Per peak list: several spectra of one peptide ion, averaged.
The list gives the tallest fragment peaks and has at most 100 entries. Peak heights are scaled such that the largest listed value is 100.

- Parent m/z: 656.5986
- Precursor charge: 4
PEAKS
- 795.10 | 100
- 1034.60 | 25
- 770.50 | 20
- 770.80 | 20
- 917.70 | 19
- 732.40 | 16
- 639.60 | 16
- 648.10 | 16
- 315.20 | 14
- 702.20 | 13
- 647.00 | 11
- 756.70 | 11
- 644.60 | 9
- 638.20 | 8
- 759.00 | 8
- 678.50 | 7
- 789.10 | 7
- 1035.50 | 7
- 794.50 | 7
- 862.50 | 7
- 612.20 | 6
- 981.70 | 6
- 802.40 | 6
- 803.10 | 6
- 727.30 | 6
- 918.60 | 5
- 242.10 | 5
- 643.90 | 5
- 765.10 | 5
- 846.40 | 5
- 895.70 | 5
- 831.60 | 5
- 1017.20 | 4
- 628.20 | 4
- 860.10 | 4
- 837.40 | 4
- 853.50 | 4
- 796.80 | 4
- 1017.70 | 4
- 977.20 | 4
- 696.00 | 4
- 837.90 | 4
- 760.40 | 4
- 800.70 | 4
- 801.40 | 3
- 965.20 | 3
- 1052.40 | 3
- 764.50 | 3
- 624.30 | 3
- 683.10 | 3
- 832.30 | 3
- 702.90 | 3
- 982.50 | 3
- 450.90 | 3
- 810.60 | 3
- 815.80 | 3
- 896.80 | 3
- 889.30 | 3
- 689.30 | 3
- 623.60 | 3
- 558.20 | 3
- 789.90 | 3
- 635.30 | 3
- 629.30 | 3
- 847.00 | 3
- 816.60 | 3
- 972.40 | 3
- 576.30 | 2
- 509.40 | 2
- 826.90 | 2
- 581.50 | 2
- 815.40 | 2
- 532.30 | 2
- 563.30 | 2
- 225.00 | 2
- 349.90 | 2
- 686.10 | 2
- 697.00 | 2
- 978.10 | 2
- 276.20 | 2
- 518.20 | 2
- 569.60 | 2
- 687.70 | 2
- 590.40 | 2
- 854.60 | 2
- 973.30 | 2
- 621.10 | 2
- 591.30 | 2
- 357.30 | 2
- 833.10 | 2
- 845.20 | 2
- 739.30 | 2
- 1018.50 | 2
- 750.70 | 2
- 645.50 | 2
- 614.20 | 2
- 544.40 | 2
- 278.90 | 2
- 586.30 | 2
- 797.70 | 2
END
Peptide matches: {"LQDYAAQGAEVLHLVDLTGAKDPAK": 0.99}
PTMs: none; Molecular formula: C116H187N31O38; Calculated monoisotopic mass: 2622.3653 Da; Share of listed intensity explained: 33%; Bond coverage: 6 of 24; From protein: 1-(5-phosphoribosyl)-5-[(5-phosphoribosylamino)methylideneamino] imidazole-4-carboxamide isomerase (hisA, P10371); Location: 35-59; Species: Escherichia coli; Residues whose order the peaks leave open: L1-Q2, A5-Q7, G8-K21, P23-K25
Ions assigned:
| m/z | ion |
|---|---|
| 315.20 | y3 |
| 917.70 | y18++ |
| 702.20 | y21+++ |
| 756.70 | y22+++ |
| 795.10 | y23+++ |
| 242.10 | b2 |
| 732.40 | b21+++ |
| 770.80 | b22+++ |

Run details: The sample analysed here came from Escherichia coli. Peptide fragmentation: CID. Expect fragment mass errors of up to 0.5 m/z.